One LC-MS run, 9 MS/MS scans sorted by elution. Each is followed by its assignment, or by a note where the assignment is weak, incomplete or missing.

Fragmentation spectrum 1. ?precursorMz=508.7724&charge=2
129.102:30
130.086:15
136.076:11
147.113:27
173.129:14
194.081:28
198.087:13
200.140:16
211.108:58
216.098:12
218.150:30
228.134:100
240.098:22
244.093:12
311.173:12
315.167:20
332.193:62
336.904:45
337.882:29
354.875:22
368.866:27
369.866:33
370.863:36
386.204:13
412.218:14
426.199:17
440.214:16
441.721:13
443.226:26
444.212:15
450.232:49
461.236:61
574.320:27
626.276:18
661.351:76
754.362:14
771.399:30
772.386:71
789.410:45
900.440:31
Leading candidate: VQQSIENAK, probability 99%
Elemental formula: C42H73N13O16 | Mass error: +0.4 ppm | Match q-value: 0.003
Peak labels: 228.134: b2+, 661.351: y6+, 772.386: y7-NH3+, 332.193: y3+, 461.236: y4+, 211.108: b2-NH3+, 450.232: y8-H2O++, 789.410: y7+, 900.440: y8-NH3+, 218.150: y2+, 129.102: y1-H2O+, 771.399: y7-H2O+, 147.113: y1+, 574.320: y5+, 443.226: b4+, 315.167: y3-NH3+, 426.199: b4-NH3+, 200.140: a2+, 444.212: y4-NH3+, 130.086: y1-NH3+, 386.204: y7-H2O++, 198.087: int. QS-H2O, 244.093: int. EN, 216.098: int. QS

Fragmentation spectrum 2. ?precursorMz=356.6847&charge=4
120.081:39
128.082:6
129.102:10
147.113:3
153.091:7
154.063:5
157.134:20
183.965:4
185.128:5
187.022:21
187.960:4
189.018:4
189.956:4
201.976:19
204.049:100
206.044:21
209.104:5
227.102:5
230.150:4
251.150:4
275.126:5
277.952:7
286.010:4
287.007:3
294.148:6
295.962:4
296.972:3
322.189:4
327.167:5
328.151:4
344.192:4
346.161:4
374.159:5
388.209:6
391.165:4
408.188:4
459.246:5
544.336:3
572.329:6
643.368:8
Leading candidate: AIIHHAPEFNM(ox)K, probability 85%
Elemental formula: C64H98N18O17S | Mass error: +1.3 ppm | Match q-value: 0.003
Peak labels: 120.081: immonium F, 157.134: a2+, 129.102: y1-H2O+, 643.368: b6+, 388.209: int. IHH, 572.329: b5+, 294.148: y2+, 459.246: int. IHHA, 185.128: b2+, 408.188: y3+, 322.189: b6++, 391.165: y3-NH3+, 230.150: y2-CH4SO+, 344.192: y3-CH4SO+, 346.161: int. HHA, 147.113: y1+, 544.336: a5+

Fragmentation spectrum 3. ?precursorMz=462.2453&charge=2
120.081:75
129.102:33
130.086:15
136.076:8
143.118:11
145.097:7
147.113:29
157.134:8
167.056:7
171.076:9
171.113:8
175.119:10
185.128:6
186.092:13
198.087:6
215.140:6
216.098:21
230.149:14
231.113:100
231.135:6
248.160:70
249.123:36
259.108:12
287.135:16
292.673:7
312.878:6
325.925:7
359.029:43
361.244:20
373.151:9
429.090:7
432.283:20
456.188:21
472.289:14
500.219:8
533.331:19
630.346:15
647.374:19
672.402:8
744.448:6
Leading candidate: EFNTAITK, probability 99%
Elemental formula: C41H66N10O14 | Mass error: +0.1 ppm | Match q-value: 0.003
Peak labels: 120.081: immonium F, 248.160: y2+, 249.123: a2+, 129.102: y1-H2O+, 147.113: y1+, 216.098: int. NT, 432.283: y4+, 361.244: y3+, 647.374: y6+, 533.331: y5+, 287.135: int. NTA, 630.346: y6-NH3+, 130.086: y1-NH3+, 230.149: y2-H2O+, 259.108: b2-H2O+, 373.151: b3-H2O+, 157.134: int. AI-CO, 185.128: int. AI, 215.140: int. IT, 231.135: y2-NH3+, 198.087: int. NT-H2O

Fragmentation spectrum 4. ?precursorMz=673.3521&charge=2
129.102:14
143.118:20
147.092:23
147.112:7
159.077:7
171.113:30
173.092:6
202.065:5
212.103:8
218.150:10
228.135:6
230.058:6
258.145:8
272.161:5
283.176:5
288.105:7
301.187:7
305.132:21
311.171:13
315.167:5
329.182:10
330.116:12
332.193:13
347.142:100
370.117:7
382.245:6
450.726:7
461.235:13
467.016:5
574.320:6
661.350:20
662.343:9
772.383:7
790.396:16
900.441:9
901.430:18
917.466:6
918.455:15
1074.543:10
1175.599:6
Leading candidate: VATGVQQ(deam)SIENAK, probability 98%
Elemental formula: C56H96N16O22 | Mass error: +0.8 ppm | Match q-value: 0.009
Peak labels: 171.113: b2+, 143.118: a2+, 661.350: y6+, 901.430: y8-NH3+, 790.396: y7+, 918.455: y8+, 129.102: y1-H2O+, 332.193: y3+, 311.171: b4-H2O+, 461.235: y4+, 1074.543: y10+, 218.150: y2+, 329.182: b4+, 900.441: y8-H2O+, 258.145: int. TGV, 159.077: int. TG, 450.726: y8-H2O++, 301.187: a4+, 147.112: y1+, 772.383: b8+, 1175.599: y11+, 574.320: y5+, 173.092: int. AT, 228.135: int. VQ, 315.167: y3-NH3+, 272.161: b3+

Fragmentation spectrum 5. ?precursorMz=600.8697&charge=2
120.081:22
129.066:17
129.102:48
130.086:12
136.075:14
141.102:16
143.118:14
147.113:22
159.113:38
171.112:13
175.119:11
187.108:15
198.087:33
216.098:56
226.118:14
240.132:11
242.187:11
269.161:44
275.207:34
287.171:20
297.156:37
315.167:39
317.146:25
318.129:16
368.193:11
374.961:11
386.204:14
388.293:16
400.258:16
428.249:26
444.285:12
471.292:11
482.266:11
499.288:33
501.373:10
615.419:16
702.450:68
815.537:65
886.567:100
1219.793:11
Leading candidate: AGSVALSNLIKK, probability 99%
Elemental formula: C53H97N15O16 | Mass error: +0.9 ppm | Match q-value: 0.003
Peak labels: 886.567: y8+, 702.450: y6+, 815.537: y7+, 216.098: b3+, 129.102: y1-H2O+, 315.167: b4+, 159.113: int. SV-CO, 297.156: b4-H2O+, 275.207: y2+, 198.087: b3-H2O+, 499.288: b6+, 428.249: int. LSNL, 147.113: y1+, 287.171: a4+, 129.066: b2+, 388.293: y3+, 615.419: y5+, 187.108: int. SV, 386.204: b5+, 143.118: int. VA-CO, 171.112: int. VA, 130.086: y1-NH3+, 471.292: a6+, 368.193: b5-H2O+, 242.187: int. IK, 501.373: y4+

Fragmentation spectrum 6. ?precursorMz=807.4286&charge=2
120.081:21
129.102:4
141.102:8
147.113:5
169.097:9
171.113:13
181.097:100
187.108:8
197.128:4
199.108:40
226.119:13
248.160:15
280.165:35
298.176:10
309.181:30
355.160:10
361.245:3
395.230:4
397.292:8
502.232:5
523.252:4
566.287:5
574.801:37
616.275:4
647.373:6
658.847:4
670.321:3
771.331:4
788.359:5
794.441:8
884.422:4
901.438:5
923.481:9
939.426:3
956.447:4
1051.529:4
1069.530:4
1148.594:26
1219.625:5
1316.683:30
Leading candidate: PTVPAPQEFNTAITK, probability 99%
Elemental formula: C73H116N18O23 | Mass error: -2.1 ppm | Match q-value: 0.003
Peak labels: 181.097: b2-H2O+, 199.108: b2+, 574.801: y10++, 280.165: b3-H2O+, 1316.683: y12+, 1148.594: y10+, 120.081: immonium F, 248.160: y2+, 226.119: int. PQ, 171.113: a2+, 298.176: b3+, 355.160: int. PQE, 169.097: int. PA, 923.481: y8+, 141.102: int. PA-CO, 794.441: y7+, 647.373: y6+, 566.287: y10-NH3++, 502.232: int. PQEF, 147.113: y1+, 1219.625: y11+, 129.102: y1-H2O+, 523.252: int. PAPQE, 616.275: int. PQEFN, 197.128: int. VP, 395.230: b4+, 658.847: y12++, 670.321: int. PAPQEF, 361.245: y3+

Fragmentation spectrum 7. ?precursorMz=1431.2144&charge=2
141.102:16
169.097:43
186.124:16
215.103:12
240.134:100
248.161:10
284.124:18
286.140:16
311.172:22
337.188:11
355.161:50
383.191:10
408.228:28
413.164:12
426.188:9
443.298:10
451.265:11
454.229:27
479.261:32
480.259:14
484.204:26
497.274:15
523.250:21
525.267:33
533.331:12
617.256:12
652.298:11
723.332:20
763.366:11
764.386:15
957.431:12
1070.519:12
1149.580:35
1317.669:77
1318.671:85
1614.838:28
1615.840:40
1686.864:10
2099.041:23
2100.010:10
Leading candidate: DVAPAAPAAPADQ(deam)APTVPAPQEFN(deam)TAITK, probability 30% or DVAPAAPAAPADQ(deam)APTVPAPQ(deam)EFNTAITK, probability 25%
Too few site-determining ions to place the modification firmly.
Peak labels under the best match: 240.134: int. APA, 1318.671: y12+ M+1, 1317.669: y12+, 355.161: int. PQE, 1615.840: y15+ M+1, 1149.580: y10+, 525.267: b6+, 479.261: int. PAAPAA, 1614.838: y15+, 454.229: b5+, 484.204: int. PADQ(deam)A, 311.172: int. APAA, 523.250: int. PAPQE, 284.124: int. PAD, 286.140: b3+, 497.274: a6+, 413.164: int. PADQ(deam), 617.256: int. PQEFN(deam), 215.103: b2+, 533.331: y5+, 337.188: int. PAAP, 248.161: y2+, 383.191: b4+

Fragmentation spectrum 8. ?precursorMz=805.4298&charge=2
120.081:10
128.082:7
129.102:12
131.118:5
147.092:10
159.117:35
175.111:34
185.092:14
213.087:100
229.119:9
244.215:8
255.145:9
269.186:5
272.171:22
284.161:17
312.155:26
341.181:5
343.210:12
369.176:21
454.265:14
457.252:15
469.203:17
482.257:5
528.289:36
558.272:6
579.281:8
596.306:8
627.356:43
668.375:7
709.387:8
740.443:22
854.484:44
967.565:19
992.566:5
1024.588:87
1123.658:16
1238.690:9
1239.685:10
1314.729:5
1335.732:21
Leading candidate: DGVPDVGLNLVANAPR via the M+3 peak, probability 90%
Elemental formula: C69H115N21O23
Peak labels: 213.087: int. PD, 1024.588: y10+, 854.484: y8+, 627.356: y6+, 528.289: y5+, 312.155: int. VPD, 272.171: y2+, 740.443: y7+, 369.176: b4+, 1335.732: y13+, 967.565: y9+, 1123.658: y11+, 457.252: y4+, 185.092: int. PD-CO, 343.210: y3+, 1239.685: y12+ M+1, 1238.690: y12+, 255.145: y2-NH3+, 709.387: y14-NH3++, 596.306: int. PDVGLN, 668.375: y13++, 482.257: int. PDVGL, 341.181: a4+

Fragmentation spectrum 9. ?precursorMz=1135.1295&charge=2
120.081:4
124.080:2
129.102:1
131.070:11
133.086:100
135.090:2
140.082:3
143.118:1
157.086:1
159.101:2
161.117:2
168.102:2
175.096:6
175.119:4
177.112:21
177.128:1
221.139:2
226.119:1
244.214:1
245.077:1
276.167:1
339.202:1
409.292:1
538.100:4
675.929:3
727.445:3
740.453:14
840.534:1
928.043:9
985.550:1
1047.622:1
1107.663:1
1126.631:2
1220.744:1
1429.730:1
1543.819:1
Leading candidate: GLEDFLDELLQRLPQLITR, probability 90%
Elemental formula: C102H169N27O31 | Mass error: -1.5 ppm | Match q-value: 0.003
Peak labels: 740.453: y12++, 928.043: y15++, 175.119: y1+, 120.081: immonium F, 727.445: y6+, 675.929: y11++, 1107.663: y9-NH3+, 339.202: int. LPQ, 985.550: y16++, 1220.744: y10-NH3+, 840.534: y7+, 1429.730: b12+, 276.167: y2+, 143.118: a2+

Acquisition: The study examines the function and protein binding partners of the bacterial sulfonolipid IOR-1A, an inhibitor of rosette formation in the choanoflagellate Salpingoeca rosetta. Synthetic photoaffinity IOR probes were applied to live cells or lysates of S. rosetta and of the bacteria Algoriphagus machipongonensis and Echinicola pacifica. After UV crosslinking, probe-bound proteins were enriched and identified by chemical proteomics. Enzymatic digestion was performed using trypsin.